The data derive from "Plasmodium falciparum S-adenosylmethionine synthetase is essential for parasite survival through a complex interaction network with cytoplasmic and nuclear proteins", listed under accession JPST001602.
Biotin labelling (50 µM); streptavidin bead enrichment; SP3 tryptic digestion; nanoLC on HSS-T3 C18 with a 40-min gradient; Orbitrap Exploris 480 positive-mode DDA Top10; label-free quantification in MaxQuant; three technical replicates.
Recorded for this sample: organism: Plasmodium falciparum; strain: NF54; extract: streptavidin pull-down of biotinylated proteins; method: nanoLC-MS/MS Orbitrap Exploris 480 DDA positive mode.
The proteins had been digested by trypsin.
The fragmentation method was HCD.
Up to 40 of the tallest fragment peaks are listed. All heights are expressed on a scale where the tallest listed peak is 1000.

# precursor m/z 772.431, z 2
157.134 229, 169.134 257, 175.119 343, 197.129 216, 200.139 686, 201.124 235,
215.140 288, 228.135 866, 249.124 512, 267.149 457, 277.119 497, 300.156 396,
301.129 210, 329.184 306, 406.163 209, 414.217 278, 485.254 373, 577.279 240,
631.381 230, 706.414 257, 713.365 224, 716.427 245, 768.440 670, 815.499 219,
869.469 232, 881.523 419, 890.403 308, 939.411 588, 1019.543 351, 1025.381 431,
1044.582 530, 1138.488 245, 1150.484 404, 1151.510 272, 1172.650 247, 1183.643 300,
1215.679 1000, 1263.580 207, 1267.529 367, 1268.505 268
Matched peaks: y6+ 706.414 | y9+ +NAQ 1019.543 | y11+ +PV 1215.679 | b2+ +NL 228.135 | b3+ +T 329.184 | a2+ 200.139 | internal IDA 300.156
Best match: NLTPVNAQFIDAIK (0.60)
Neutral mass: 1542.847 Da